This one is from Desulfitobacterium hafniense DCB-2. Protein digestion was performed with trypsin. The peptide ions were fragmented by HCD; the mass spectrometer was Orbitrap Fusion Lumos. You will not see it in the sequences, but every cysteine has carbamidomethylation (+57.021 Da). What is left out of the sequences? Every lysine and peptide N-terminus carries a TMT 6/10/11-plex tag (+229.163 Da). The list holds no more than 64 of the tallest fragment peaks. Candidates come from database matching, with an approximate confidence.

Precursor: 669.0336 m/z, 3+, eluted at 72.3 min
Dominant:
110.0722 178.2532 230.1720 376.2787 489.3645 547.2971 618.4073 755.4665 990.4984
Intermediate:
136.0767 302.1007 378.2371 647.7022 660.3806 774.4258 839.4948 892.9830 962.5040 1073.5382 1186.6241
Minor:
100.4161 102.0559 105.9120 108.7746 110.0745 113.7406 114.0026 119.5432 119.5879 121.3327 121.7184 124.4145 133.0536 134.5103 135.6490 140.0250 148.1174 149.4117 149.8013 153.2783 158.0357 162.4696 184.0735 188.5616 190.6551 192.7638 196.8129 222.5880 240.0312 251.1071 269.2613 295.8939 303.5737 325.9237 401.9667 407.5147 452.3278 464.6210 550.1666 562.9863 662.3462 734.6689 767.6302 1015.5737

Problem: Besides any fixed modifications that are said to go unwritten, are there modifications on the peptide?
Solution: Yes, the peptide carries oxidation on M8.

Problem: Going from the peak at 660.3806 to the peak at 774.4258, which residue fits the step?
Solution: Spacing 114.0452 -> asparagine (N), residue mass 114.0429.

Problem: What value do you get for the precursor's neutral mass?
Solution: It is 2004.079 Da, since (m/z − 1.00728) × 3 gives that value.

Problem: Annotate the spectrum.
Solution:
  376.2787 y(1)
  489.3645 y(2)
  618.4073 y(3)
  755.4665 y(4)
  378.2371 y(4)(2+)
  547.2971 b(3)
  660.3806 b(4)
  774.4258 b(5)
  990.4984 b(7)
  1073.5382 b(8)-CH4SO
  1186.6241 b(9)-CH4SO
  962.5040 a(7)
  647.7022 p-CH4SO(3+)
  102.0559 immonium E
  110.0722 immonium H
  230.1720 tag ion

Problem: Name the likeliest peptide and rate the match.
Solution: STEINSEM[+15.9949]IHELK (99%)